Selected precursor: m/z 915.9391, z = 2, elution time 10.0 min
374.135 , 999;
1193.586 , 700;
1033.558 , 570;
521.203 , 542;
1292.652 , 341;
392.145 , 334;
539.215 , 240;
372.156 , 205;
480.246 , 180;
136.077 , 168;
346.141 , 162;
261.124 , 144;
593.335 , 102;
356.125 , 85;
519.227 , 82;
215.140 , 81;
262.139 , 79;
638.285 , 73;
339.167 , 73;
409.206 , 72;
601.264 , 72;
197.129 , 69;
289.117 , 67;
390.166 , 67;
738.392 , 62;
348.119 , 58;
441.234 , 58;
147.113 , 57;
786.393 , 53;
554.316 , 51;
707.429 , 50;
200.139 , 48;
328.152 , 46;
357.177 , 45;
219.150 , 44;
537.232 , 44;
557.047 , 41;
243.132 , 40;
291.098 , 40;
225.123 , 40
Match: [Formyl]-DFTFVC[Carbamidomethyl]PTEIIAFDK (prob. 85%)
Monoisotopic mass: 1829.8546 Da | Error: +4.9 ppm | Matched intensity: 74% | Protein: Alkyl hydroperoxide reductase C (ahpC, P21762) | Location: 44-58 | Precursor neutral mass: 1829.864 Da
Peak assignments: y1 147.113; y2 262.139; y3 409.206; y4 480.246; y5 593.335; y9 1033.558; y10 1193.586; y11 1292.652; b2 291.098; b3 392.145; b4 539.215; b5 638.285; b3-18 374.135; b4-18 521.203; int EI-28 215.140; int EI-18 225.123; int EI 243.132; int PTE 328.152; int PTEI 441.234; int PTEII 554.316

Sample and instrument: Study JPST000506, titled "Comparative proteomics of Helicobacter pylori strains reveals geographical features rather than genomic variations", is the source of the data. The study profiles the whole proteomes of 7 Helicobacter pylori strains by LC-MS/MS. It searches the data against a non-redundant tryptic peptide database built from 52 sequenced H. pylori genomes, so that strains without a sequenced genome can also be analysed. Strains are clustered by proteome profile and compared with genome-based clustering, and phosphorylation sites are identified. Conditions of this sample: organism: Helicobacter pylori. Digestion was done with trypsin.